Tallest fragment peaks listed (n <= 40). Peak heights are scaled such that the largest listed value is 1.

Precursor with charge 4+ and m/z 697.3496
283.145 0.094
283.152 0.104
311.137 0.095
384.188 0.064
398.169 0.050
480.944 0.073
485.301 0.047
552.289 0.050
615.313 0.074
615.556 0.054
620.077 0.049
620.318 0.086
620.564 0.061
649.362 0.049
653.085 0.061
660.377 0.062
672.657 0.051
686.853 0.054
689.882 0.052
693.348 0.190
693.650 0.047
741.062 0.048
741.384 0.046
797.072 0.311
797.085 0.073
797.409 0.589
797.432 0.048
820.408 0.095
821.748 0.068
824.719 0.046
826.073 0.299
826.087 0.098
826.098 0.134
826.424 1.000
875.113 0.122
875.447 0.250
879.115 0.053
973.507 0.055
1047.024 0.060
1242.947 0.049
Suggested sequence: YFSPAQFLYRIDQPKETHAFGRD
Estimated confidence: high
Modified residues: none; Mass error: +2.9 ppm; Explained intensity: 58%; Backbone bonds with an ion: 6 of 22; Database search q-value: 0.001; Order not fixed by the main ion series: P4-Q6, L8-H18, A19-D23
Annotated peaks:
283.145,y5++
973.507,y16++
1047.024,y17++
797.072,y20+++
826.087,y21+++
875.113,y22+++
311.137,b2+
398.169,b3+
741.384,b18+++
826.424,y14-H2O++
384.188,int(SPAQ)
797.409,y20+++ isotope
875.447,y22+++ isotope

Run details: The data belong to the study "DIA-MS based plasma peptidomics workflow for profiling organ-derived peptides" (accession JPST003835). Sample from Mus musculus. Recorded for this sample: material: liver; extract: endogenous peptide extract. Enzyme field: none; sample not digested. The data come from timsTOF HT.